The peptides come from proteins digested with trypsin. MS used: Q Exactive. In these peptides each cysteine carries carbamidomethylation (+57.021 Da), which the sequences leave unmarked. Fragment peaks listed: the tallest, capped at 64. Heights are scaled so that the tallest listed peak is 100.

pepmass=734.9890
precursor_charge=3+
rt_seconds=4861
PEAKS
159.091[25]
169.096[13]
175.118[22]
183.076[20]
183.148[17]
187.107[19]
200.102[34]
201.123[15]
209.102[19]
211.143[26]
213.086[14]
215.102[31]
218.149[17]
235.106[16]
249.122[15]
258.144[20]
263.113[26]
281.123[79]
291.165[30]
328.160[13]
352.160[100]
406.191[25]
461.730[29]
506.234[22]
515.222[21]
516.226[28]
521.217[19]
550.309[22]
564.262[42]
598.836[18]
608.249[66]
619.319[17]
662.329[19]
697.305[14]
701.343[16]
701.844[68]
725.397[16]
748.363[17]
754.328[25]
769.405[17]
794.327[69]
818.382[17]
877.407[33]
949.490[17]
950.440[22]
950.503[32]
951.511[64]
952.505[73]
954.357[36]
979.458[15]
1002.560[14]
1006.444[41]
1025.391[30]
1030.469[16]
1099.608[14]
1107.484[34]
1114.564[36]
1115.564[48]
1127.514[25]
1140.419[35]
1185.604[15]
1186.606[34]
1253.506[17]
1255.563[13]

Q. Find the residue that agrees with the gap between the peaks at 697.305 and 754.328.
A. Peak-to-peak difference 57.023; matches glycine (G), residue mass 57.021.

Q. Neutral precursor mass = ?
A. Computed: 2201.945 Da. Method: (m/z − 1.00728) × 3.

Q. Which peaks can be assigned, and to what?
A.
291.165	y3+
406.191	y4+
521.217	y5+
608.249	y6+
794.327	y7+
954.357	y8+
1025.391	y9+
1140.419	y10+
1253.506	y11+
200.102	b2+
328.160	b3+
697.305	b6+
754.328	b7+
950.440	b9+
183.076	b2-NH3+
159.091	W immonium

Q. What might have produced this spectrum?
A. AQQMHTGPVLDACWSDDGSK [99%]
Likely co-fragmented peptide: VDFTEEEINNMK/2 at m/z 734.83, with b2+ 215.102, y4+ 506.234, y5+ 619.319, y6+ 748.363, y7+ 877.407, y8+ 1006.444